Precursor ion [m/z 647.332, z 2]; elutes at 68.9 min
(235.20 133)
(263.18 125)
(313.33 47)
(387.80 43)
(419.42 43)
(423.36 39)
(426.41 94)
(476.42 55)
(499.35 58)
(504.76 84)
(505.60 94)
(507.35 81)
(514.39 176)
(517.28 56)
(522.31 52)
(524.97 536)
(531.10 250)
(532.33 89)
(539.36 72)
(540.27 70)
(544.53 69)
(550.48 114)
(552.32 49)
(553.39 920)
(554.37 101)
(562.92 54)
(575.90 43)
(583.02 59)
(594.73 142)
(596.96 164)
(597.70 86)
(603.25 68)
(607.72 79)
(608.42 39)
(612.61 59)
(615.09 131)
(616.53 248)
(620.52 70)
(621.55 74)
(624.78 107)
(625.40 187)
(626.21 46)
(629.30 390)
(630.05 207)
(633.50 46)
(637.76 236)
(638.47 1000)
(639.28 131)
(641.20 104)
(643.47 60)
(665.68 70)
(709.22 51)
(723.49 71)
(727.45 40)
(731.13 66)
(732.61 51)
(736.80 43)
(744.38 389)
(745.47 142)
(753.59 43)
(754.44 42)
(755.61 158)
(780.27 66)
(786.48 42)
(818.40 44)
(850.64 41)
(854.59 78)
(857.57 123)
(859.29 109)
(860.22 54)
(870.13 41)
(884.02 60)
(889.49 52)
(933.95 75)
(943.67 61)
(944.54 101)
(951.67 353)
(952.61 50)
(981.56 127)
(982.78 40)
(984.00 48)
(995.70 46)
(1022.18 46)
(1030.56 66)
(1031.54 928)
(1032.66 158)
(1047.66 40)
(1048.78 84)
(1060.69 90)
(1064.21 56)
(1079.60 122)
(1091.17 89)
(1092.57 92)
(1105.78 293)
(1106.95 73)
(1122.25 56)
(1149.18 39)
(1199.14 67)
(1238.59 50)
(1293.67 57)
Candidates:
#1 YVSSLTEEISR[+10.0083] (prob. 99%)
Modifications: a heavy SILAC label on R11 | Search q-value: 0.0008 | Protein match: Protein ERGIC-53 (Lman1, Q9D0F3) | Protein positions: 370-380 | Measured neutral mass: 1292.649 Da | Order not fixed by the main ion series: Y1-V2, E8-R11
Assigned peaks: 235.20 a2 | 263.18 b2 | 514.39 y4 | 522.31 a5 | 625.40 y5-H2O | 626.21 y5-H2O isotope | 638.47 p-H2O++ | 643.47 y5 | 727.45 y6-NH3 | 744.38 y6 | 745.47 y6 isotope | 857.57 y7 | 944.54 y8 | 1031.54 y9 | 1032.66 y9 isotope

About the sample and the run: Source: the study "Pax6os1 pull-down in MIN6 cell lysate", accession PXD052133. Species of origin: Mus musculus. Sample conditions: strain: MIN6; material: cell lysate; treatment: RNA pull-down; bait: Pax6os1 (heavy) mixed with Slc16a1 3' UTR control (light). The enzyme used for digestion was trypsin. Note that the data were acquired on Orbitrap Fusion with CID fragmentation. Fragment tolerance: 0.5 m/z.